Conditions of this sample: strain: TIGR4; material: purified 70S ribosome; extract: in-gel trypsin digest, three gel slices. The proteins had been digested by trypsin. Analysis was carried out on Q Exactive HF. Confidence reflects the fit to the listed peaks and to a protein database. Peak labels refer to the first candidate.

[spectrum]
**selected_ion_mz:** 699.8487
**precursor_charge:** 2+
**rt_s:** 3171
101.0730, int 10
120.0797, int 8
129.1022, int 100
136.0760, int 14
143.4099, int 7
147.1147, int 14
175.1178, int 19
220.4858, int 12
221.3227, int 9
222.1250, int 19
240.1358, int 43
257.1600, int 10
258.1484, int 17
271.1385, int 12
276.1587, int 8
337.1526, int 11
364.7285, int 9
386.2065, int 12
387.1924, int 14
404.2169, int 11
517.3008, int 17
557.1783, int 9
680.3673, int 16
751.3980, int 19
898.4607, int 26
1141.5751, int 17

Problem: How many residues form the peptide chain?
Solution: Length: 11 residues.

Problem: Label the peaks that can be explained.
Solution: 129.1022 = y1-H2O; 240.1358 = b2-H2O; 898.4607 = y7; 751.3980 = y6; 258.1484 = b2; 517.3008 = y4; 1141.5751 = y9; 680.3673 = y5; 136.0760 = Y immonium; 387.1924 = y3-NH3; 147.1147 = y1; 386.2065 = y3-H2O; 404.2169 = y3; 101.0730 = Q immonium; 120.0797 = F immonium; 276.1587 = y2

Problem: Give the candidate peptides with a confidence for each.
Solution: EKNEFAYLQEK
ID confidence: 0.99